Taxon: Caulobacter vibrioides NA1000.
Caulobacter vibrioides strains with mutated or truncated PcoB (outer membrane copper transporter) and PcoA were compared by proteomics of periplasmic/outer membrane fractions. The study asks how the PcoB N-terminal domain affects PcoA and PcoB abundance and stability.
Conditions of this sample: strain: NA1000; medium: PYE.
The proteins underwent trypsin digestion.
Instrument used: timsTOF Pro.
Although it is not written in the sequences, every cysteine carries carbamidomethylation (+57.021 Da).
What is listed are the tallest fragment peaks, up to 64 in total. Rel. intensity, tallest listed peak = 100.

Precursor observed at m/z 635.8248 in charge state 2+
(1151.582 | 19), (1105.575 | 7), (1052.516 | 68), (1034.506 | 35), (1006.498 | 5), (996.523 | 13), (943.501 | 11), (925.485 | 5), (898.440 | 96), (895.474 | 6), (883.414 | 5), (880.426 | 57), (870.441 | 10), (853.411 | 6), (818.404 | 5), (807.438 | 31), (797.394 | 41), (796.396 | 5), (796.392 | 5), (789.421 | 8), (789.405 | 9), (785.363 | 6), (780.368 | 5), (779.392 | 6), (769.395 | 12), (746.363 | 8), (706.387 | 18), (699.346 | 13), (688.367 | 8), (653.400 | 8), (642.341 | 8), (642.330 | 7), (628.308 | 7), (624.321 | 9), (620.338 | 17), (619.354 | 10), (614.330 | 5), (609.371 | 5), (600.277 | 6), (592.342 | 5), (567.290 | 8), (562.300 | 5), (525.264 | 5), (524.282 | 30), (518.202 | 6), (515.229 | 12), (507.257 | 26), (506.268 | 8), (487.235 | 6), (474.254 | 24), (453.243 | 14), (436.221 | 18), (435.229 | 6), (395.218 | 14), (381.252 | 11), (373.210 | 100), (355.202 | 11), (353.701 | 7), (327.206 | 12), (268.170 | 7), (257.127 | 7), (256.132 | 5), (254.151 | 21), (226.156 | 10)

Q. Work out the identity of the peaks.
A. y4 at 373.210, y5 +T at 474.254, y8 +ALC at 818.404, b2 +QQ at 257.127, b4 +PV at 453.243, b5 +A at 524.282, b7 +LC at 797.394, b8 +T at 898.440, b10 +PG at 1052.516, b11 +V at 1151.582, y10-H2O at 996.523, b4-H2O at 435.229, b4-NH3 at 436.221, b5-H2O at 506.268, b5-NH3 at 507.257, b6-H2O at 619.354, b6-NH3 at 620.338, b7-NH3 at 780.368, b8-H2O at 880.426, b10-H2O at 1034.506, a7 at 769.395, a8 at 870.441, internal PGV at 254.151, internal PVALCT at 642.330

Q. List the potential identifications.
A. QQPVALCTPGVT - 99%

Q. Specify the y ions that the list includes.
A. y4, y5 and y8.